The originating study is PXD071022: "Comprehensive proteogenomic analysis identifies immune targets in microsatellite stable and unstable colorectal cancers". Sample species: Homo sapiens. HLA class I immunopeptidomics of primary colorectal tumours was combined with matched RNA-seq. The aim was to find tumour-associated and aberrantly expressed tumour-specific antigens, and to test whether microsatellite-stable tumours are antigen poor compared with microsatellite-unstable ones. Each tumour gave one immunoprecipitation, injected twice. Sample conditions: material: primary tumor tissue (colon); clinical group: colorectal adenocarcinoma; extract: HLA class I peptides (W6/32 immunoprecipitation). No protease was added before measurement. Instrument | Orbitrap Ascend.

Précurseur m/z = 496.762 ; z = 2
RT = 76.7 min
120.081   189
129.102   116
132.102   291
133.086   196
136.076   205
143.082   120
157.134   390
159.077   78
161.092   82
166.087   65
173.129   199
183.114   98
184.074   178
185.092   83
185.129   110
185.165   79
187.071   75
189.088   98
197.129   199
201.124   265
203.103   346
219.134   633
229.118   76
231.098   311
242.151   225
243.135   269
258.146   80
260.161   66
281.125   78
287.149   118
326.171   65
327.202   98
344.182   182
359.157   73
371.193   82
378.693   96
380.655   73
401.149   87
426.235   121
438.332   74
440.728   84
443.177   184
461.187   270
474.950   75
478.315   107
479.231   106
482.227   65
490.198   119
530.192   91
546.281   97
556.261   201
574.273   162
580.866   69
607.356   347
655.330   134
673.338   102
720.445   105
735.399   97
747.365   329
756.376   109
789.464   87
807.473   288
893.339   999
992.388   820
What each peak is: 219.134 is y2, 203.103 is a2, 231.098 is b2, 132.102 is y1, 461.187 is b4, 201.124 is y2-H2O, 556.261 is b5-H2O, 443.177 is b4-H2O, 344.182 is int. TEI, 574.273 is b5, 655.330 is b6-H2O, 756.376 is b7-H2O, 673.338 is b6, 546.281 is a5, 326.171 is int. TEI-H2O
Top hit: TETEIVTSL
Assignment confidence: 0.95
Alternatives: nothing close
PTMs: none
Molecular formula: C42H73N9O18
Theoretical neutral mass: 991.5074 Da
Share of listed intensity explained: 30%
Backbone bonds with an ion: 6 of 8
Protein match: BBSome complex member BBS2 (BBS2, Q9BXC9)
Protein positions: 201-209
Measured neutral mass: 991.509 Da
Order not fixed by the main ion series: T1-E2, T3-E4